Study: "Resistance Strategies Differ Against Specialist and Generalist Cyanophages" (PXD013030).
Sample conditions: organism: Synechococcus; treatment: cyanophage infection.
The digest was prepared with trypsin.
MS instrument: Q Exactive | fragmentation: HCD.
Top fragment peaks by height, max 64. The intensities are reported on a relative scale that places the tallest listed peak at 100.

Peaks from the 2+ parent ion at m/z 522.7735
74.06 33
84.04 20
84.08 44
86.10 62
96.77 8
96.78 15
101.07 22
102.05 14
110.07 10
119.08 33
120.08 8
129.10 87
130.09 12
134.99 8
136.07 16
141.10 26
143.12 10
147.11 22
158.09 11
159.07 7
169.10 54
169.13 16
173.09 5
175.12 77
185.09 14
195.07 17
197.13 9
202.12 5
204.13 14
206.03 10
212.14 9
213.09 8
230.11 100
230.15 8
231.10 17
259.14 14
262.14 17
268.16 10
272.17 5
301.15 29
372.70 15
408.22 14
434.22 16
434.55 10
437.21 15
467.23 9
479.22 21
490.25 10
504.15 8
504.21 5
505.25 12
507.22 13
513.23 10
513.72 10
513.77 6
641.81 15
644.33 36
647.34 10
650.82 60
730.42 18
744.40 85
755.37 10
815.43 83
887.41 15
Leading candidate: TQAPTQSGVR, good
Mods: none | Chemical formula: C42H73N15O16 | Theoretical neutral mass: 1043.5360 Da | Precursor error: -3.4 ppm | Explained intensity: 36% | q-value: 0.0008 | Neutral mass: 1043.532 Da
Peak annotations:
m/z 175.12: y1 +R
m/z 744.40: y7
m/z 372.70: y7(2+)
m/z 815.43: y8 +A
m/z 408.22: y8(2+)
m/z 230.11: b2 +TQ
m/z 301.15: b3 +A
m/z 158.09: y1-NH3
m/z 213.09: b2-NH3
m/z 74.06: a1
m/z 202.12: a2
m/z 513.77: parent-H2O(2+)
m/z 84.04: Q-NH3 immonium
m/z 101.07: Q immonium